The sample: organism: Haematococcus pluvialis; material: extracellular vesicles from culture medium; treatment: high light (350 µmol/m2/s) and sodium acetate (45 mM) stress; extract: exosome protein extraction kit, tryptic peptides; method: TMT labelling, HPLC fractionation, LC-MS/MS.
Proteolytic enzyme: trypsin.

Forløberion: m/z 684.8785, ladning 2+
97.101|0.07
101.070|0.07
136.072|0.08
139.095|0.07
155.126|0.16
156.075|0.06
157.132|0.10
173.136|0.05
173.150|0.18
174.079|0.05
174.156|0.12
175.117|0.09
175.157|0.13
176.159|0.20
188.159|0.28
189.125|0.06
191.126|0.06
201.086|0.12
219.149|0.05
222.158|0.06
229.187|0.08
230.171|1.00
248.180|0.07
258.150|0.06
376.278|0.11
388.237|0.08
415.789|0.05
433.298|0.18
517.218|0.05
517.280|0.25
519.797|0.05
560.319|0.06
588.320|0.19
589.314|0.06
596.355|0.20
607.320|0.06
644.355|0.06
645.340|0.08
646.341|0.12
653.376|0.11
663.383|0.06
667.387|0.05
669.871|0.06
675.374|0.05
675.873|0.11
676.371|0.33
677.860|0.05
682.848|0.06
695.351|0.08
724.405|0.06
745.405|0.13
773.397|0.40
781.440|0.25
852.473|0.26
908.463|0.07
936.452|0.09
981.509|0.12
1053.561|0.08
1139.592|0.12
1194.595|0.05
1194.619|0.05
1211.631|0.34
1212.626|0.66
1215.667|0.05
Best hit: [+229.1629]-SAEAGQYGK[+229.1629] 99%
Formula: C54[13C]8H99N13[15N]2O19 | Monoisotopic mass: 1367.7451 Da | Matched intensity: 47% | From protein: Alpha-soluble NSF attachment protein (HaLaN_16766, A0A699ZJL2) | Location: 162-170 | Termini: one end was not made by the enzyme | Residues whose order the peaks leave open: S1-A2
Annotated peaks: 101.070 imm(Q), 230.171 intact tag, 376.278 y1, 388.237 b2, 433.298 y2, 517.280 b3, 560.319 a4, 588.320 b4, 596.355 y3, 645.340 b5, 675.873 p-H2O^2+, 676.371 p-NH3^2+, 724.405 y4, 745.405 a6, 773.397 b6, 781.440 y5, 852.473 y6, 908.463 a7, 936.452 b7, 981.509 y7